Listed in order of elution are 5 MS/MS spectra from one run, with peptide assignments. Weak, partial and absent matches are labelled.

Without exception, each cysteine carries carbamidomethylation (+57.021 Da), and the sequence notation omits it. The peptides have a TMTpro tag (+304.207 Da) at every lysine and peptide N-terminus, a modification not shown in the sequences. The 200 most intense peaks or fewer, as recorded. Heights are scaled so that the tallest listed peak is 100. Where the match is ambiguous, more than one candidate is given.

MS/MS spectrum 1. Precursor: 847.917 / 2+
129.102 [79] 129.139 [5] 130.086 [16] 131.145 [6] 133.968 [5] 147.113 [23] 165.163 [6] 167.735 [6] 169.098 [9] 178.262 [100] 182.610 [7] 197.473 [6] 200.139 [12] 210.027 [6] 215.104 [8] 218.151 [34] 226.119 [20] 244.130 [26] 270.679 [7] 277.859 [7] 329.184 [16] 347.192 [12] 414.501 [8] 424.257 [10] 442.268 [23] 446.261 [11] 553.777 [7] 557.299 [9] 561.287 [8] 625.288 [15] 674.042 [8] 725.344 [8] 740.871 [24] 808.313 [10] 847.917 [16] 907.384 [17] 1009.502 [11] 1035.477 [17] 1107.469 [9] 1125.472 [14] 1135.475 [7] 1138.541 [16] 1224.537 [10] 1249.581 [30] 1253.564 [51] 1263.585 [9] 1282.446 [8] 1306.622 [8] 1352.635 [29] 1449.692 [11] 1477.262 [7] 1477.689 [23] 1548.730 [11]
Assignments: nothing assigned
Best candidate: unassigned

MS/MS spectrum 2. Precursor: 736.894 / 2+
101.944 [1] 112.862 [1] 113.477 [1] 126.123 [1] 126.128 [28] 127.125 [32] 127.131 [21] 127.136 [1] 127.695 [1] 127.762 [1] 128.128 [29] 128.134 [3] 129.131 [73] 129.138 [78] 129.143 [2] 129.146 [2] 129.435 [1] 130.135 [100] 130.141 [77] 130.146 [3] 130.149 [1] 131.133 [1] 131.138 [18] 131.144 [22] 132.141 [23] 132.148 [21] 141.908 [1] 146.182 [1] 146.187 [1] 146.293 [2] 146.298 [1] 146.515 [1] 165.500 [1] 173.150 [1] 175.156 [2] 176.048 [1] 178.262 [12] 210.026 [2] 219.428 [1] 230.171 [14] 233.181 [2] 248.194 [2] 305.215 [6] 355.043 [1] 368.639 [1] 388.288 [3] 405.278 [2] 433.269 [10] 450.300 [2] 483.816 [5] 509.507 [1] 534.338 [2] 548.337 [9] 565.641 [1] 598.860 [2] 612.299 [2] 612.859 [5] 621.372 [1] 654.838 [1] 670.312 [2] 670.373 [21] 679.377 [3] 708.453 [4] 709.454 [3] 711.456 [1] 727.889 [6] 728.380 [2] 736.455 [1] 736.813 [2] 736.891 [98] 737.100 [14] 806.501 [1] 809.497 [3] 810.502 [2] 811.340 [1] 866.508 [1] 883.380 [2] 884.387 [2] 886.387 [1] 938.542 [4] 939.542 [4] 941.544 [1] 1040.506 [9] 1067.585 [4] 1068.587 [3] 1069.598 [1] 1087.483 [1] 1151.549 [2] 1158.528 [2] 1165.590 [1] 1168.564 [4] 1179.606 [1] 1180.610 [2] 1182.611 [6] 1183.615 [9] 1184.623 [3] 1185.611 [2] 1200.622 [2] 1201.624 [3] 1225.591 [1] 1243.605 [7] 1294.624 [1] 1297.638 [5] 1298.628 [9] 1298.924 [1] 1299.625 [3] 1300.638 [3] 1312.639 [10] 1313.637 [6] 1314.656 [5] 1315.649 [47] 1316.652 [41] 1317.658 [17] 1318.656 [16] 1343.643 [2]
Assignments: nothing assigned
Best candidate: unknown

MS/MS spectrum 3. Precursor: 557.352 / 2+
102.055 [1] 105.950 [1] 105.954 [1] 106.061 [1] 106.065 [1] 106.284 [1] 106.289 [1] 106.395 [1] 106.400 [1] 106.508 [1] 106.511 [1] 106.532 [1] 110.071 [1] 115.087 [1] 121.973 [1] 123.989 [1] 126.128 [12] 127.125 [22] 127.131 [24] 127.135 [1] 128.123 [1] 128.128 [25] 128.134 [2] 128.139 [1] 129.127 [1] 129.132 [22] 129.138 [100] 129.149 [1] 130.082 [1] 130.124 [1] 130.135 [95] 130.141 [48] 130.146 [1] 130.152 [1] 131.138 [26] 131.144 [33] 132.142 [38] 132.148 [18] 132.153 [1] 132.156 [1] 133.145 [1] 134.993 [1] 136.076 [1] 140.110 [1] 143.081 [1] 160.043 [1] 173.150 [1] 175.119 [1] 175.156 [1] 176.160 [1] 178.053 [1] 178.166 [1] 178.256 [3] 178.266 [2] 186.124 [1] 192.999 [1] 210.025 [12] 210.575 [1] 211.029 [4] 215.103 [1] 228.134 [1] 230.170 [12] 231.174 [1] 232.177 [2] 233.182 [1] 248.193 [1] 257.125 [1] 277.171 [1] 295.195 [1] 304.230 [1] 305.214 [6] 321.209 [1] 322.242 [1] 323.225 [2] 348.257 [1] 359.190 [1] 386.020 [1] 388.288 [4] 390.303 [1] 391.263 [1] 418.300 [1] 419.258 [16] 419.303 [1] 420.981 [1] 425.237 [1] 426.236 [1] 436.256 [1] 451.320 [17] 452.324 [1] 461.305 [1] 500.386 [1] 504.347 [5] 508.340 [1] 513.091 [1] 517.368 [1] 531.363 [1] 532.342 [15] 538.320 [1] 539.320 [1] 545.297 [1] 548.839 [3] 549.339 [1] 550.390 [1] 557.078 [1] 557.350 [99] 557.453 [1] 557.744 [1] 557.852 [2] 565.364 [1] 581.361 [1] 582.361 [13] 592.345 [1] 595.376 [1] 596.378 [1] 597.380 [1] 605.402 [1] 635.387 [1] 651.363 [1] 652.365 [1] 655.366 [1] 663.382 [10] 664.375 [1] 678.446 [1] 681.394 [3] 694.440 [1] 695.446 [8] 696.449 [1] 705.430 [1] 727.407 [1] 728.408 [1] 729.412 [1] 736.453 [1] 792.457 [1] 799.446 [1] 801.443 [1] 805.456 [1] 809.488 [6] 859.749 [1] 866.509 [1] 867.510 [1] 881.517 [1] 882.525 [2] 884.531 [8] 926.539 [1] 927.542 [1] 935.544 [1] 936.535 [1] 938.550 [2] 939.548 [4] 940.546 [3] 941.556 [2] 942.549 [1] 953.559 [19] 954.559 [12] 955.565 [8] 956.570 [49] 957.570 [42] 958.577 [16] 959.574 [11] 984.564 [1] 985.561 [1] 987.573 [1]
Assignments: nothing assigned
Best candidate: unknown

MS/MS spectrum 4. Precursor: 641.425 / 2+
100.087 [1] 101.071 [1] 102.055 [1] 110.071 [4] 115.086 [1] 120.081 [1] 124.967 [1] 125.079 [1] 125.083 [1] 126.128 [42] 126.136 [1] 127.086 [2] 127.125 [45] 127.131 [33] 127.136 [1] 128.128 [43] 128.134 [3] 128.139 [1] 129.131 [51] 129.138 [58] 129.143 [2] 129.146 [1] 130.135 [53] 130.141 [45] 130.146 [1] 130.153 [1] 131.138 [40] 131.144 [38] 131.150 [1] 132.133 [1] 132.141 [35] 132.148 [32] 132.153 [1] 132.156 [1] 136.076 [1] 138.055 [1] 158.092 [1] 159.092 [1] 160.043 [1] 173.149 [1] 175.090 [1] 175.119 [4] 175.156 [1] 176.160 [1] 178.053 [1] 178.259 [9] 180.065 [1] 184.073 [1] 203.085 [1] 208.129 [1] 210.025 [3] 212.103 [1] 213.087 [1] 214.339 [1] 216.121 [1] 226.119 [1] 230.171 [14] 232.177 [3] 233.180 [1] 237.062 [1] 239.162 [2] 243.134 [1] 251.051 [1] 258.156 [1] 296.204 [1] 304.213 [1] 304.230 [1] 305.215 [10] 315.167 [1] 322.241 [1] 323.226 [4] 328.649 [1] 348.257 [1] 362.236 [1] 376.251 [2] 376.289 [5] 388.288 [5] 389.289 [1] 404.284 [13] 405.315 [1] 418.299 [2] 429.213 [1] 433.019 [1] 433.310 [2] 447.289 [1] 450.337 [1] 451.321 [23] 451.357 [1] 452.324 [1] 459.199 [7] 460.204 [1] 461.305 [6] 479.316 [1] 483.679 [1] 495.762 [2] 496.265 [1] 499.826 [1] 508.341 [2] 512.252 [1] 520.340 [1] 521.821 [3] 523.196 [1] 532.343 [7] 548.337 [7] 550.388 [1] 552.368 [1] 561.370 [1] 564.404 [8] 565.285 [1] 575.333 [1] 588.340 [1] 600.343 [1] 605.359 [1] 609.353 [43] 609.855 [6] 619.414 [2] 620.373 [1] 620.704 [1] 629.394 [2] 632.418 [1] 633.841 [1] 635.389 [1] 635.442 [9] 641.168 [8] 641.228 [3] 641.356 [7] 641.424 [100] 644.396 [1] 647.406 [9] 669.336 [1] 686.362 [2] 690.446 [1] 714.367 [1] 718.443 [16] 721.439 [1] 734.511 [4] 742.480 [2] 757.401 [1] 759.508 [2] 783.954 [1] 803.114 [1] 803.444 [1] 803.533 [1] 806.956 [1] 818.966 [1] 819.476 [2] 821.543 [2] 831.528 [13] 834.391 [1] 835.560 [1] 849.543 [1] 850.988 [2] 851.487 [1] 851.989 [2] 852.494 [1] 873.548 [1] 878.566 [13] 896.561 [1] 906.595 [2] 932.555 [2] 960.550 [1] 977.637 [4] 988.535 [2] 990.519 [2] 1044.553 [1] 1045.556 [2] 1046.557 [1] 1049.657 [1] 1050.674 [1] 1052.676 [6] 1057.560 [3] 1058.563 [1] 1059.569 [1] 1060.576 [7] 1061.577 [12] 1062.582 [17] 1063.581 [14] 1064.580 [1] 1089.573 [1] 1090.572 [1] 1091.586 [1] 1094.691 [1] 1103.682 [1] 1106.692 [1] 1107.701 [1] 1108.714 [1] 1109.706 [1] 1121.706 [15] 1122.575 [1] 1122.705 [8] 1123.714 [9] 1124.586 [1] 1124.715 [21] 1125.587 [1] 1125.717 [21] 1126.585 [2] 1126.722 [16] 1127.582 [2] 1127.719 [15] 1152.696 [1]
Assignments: 451.32 [y1], 564.40 [y2], 635.44 [y3], 734.51 [y4], 821.54 [y5], 878.57 [y6], 404.28 [b1], 461.31 [b2], 548.34 [b3], 647.41 [b4], 718.44 [b5], 831.53 [b6], 803.53 [y5-H2O], 629.39 [b4-H2O], 376.29 [a1], 433.31 [a2], 520.34 [a3], 619.41 [a4], 690.45 [a5], 632.42 [prec-H2O++], 641.42 [prec++], 315.17 [internal-GSVA], 305.22 [whole tag], 126.13 [tag reporter], 126.14 [tag reporter], 127.13 [tag reporter], 127.13 [tag reporter], 127.14 [tag reporter], 128.13 [tag reporter], 128.13 [tag reporter], 128.14 [tag reporter], 129.13 [tag reporter], 129.14 [tag reporter], 129.14 [tag reporter], 129.15 [tag reporter], 130.14 [tag reporter], 130.14 [tag reporter], 130.15 [tag reporter], 131.14 [tag reporter], 131.14 [tag reporter], 131.15 [tag reporter], 132.13 [tag reporter], 132.14 [tag reporter], 132.15 [tag reporter], 132.15 [tag reporter], 452.32 [y1 M+1]
Best candidate: VGSVAIK - 0.85
PTMs: only the fixed ones; Calculated monoisotopic mass: 1280.8313 Da; Backbone bonds with an ion: 6 of 6; From protein: Sphingomyelin phosphodiesterase (Smpd1, Q04519)

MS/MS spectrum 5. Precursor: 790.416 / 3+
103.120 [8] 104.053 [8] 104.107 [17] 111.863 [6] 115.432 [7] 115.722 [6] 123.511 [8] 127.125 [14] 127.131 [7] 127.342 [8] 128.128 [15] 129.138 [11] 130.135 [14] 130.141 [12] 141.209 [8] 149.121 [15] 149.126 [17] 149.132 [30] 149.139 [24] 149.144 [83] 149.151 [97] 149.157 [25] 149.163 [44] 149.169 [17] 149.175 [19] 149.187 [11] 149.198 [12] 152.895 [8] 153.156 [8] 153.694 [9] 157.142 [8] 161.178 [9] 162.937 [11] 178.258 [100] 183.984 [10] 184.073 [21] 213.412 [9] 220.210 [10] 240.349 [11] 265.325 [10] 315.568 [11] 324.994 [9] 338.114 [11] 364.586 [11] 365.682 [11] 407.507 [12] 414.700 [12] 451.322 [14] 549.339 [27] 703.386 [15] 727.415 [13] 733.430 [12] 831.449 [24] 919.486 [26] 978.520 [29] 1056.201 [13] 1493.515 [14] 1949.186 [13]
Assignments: 703.39 [y6], 831.45 [y8], 978.52 [y9], 549.34 [b2], 733.43 [b4], 919.49 [b6], 104.05 [M immonium], 127.13 [tag reporter], 127.13 [tag reporter], 128.13 [tag reporter], 129.14 [tag reporter], 130.14 [tag reporter], 130.14 [tag reporter]
Best candidate: MLPSGEMEVIFGAGPLFNR - 0.90
PTMs: only the fixed ones; Calculated monoisotopic mass: 2368.2244 Da; Backbone bonds with an ion: 6 of 18; From protein: Proline rich basic protein 1 (Prob1, A0A087WR45)

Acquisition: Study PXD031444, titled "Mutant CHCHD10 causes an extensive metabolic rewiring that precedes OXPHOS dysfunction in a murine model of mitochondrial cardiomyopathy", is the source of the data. This sample is of Mus musculus origin. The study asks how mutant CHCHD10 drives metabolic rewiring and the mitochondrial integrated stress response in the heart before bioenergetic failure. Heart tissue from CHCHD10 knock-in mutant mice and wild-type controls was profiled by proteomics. Digestion enzyme: trypsin. Instrument: Orbitrap Fusion Lumos; fragmentation: HCD.